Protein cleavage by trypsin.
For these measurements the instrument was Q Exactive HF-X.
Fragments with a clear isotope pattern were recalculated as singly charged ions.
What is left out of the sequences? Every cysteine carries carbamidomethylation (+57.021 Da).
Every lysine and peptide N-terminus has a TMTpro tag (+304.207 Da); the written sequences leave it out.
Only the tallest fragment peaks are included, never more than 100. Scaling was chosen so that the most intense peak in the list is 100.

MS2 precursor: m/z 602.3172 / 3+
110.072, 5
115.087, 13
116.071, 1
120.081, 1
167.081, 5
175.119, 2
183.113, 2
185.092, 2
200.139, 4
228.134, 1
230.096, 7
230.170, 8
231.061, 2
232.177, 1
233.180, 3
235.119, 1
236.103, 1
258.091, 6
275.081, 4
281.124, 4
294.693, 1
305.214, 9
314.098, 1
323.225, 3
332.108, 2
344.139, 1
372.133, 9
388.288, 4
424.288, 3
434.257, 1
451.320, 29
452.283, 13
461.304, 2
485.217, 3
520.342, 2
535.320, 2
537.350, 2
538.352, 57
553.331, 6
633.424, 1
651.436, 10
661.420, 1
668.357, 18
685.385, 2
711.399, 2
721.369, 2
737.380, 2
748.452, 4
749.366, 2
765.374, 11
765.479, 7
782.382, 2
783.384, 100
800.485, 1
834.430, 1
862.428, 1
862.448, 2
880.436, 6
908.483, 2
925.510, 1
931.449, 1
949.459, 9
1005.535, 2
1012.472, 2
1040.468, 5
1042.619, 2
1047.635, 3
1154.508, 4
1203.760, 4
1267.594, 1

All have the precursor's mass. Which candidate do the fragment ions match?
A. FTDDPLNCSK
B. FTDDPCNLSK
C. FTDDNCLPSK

Best fit: B

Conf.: 99%
Annotated peaks: 120.081 F immonium | 200.139 int. NL-CO | 228.134 int. NL | 230.096 int. PC-CO | 231.061 int. DD | 258.091 int. PC | 275.081 int. CN | 305.214 cleaved tag | 314.098 int. TDD-H2O | 332.108 int. TDD | 372.133 int. PCN | 424.288 a_1 | 451.320 y_1 | 452.283 b_1 | 485.217 int. PCNL | 520.342 y_2-H2O | 535.320 b_2-H2O | 538.352 y_2 | 553.331 b_2 | 633.424 y_3-H2O | 651.436 y_3 | 668.357 b_3 | 748.452 y_4-NH3 | 765.374 b_4-H2O | 765.479 y_4 | 783.384 b_4 | 862.428 b_5-H2O | 880.436 b_5 | 908.483 y_5-NH3 | 925.510 y_5 | 1005.535 y_6-NH3 | 1012.472 a_6 | 1040.468 b_6 | 1154.508 b_7 | 1267.594 b_8